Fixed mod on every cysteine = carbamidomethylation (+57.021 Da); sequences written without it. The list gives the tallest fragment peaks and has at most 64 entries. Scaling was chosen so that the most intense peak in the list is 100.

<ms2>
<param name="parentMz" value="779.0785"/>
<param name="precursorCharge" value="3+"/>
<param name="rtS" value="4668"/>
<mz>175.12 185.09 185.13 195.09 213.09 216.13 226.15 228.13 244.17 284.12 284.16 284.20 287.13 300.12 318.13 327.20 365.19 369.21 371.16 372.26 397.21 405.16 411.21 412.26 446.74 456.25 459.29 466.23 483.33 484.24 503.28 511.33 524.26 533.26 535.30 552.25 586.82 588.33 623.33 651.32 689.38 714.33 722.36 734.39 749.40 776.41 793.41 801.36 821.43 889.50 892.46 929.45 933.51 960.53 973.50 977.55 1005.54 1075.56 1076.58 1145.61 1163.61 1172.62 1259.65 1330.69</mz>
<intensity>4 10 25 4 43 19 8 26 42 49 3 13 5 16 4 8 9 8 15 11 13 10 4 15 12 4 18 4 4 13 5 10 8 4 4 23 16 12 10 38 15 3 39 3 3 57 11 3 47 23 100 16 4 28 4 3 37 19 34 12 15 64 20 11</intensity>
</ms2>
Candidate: SAQAGHVAVALASPDALSTESKPK 0.99
Chemical formula: C100H167N29O35; Precursor mass error: -1.8 ppm; Backbone bonds with an ion: 18 of 23; Protein match: Cytosol aminopeptidase domain-containing protein (LOC100808230, I1N7G4); Protein positions: 186-209; Species: Glycine max; Residues whose order the peaks leave open: S1-Q3, A4-H6, P23-K24
Peak assignments: 185.09 -> SP internal, 185.13 -> AL internal, 195.09 -> GH internal, 213.09 -> PD internal, 216.13 -> SK internal, 226.15 -> y2-H2O, 244.17 -> y2, 284.12 -> PDA internal, 284.20 -> VAL internal, 287.13 -> b3, 300.12 -> SPD internal, 318.13 -> STE internal, 365.19 -> AGHV internal, 369.21 -> LASP internal, 371.16 -> ASPD internal, 372.26 -> y3, 397.21 -> PDAL internal, 405.16 -> STES internal, 411.21 -> b9 2+, 446.74 -> b10 2+, 459.29 -> y4, 484.24 -> PDALS internal, 503.28 -> b11 2+, 524.26 -> a6, 552.25 -> b6, 586.82 -> y11 2+, 588.33 -> y5, 623.33 -> a7, 651.32 -> b7, 689.38 -> y6, 722.36 -> b8, 749.40 -> y15-NH3 2+, 776.41 -> y7, 821.43 -> b9, 889.50 -> y8, 892.46 -> b10, 960.53 -> y9, 977.55 -> a11, 1005.54 -> b11, 1075.56 -> y10, 1076.58 -> b12, 1145.61 -> b13-H2O, 1163.61 -> b13, 1172.62 -> y11, 1259.65 -> y12, 1330.69 -> y13

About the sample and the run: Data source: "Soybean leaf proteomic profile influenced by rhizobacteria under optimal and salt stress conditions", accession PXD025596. Sample species: Glycine max. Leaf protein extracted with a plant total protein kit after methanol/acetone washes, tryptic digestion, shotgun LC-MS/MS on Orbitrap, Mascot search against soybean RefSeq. The sample: material: leaf; setting: growth chamber, vermiculite; time: 28 days after planting. enzyme=trypsin. The mass spectrometer was Q Exactive HF.